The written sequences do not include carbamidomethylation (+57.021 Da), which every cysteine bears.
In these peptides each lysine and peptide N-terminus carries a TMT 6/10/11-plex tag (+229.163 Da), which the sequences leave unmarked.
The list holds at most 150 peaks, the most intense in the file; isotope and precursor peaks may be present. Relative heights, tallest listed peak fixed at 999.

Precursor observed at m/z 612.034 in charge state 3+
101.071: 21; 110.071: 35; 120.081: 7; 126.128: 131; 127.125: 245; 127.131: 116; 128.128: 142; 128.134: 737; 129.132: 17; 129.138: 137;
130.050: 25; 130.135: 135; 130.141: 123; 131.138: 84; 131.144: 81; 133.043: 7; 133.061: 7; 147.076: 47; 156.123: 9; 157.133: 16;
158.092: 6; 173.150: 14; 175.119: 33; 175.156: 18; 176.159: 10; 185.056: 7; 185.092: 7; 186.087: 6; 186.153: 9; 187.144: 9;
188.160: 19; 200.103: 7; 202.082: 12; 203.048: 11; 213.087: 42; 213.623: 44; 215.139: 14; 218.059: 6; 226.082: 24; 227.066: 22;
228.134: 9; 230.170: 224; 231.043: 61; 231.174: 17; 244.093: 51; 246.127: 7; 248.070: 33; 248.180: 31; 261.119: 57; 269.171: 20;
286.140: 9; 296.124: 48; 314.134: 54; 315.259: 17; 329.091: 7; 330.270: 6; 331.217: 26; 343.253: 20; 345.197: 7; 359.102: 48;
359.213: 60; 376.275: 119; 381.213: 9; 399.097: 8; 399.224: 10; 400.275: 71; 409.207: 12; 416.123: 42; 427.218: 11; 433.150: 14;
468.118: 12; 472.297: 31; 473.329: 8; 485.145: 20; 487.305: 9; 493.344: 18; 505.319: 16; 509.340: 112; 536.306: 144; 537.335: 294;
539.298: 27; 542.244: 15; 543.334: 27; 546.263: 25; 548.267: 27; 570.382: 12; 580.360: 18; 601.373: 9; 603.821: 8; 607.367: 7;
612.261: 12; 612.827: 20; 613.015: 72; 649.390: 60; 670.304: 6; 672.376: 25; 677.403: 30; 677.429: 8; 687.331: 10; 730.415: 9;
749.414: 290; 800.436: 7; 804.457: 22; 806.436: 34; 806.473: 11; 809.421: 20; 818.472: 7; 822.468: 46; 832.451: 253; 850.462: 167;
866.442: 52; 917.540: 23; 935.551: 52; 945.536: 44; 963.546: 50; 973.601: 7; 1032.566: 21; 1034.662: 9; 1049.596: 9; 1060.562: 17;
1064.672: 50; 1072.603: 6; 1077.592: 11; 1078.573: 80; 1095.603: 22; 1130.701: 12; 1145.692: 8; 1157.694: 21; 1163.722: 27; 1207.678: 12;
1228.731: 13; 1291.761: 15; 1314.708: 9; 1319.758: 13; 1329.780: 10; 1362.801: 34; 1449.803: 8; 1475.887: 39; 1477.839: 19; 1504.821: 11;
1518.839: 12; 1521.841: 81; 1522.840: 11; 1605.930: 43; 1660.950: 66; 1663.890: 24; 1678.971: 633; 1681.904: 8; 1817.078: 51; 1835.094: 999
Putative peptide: ELAEQKATEK
Confidence: 90%
Explained intensity: 33%
Cleavages seen: 9 of 9
Protein match: MICOS complex subunit MIC60 (IMMT, Q16891)
Residues: 418-427
Taxon: Homo sapiens
Neutral mass: 1833.080 Da
Peak annotations: 376.275 -> y1 | 505.319 -> y2 | 677.403 -> y4 | 1034.662 -> y5 | 1291.761 -> y7 | 1362.801 -> y8 | 1475.887 -> y9 | 359.213 -> b1 | 472.297 -> b2 | 543.334 -> b3 | 672.376 -> b4 | 800.436 -> b5 | 1157.694 -> b6 | 1228.731 -> b7 | 1329.780 -> b8 | 487.305 -> y2-H2O | 1145.692 -> y6-NH3 | 331.217 -> a1 | 101.071 -> immonium Q | 230.170 -> intact tag | 126.128 -> reporter ion | 127.125 -> reporter ion | 127.131 -> reporter ion | 128.128 -> reporter ion | 128.134 -> reporter ion | 129.132 -> reporter ion | 129.138 -> reporter ion | 130.135 -> reporter ion | 130.141 -> reporter ion | 131.138 -> reporter ion | 131.144 -> reporter ion | 231.174 -> intact tag M+1

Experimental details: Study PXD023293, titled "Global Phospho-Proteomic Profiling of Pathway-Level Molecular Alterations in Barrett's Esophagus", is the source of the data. The analysed material came from Homo sapiens. Recorded for this sample: material: esophageal biopsy; multiplexed: Barrett's esophagus, paired adjacent normal and non-Barrett's control biopsies. Protease: trypsin. Data were collected on Q Exactive HF-X. Where isotope peaks gave a fragment's charge, it was converted to its singly charged m/z.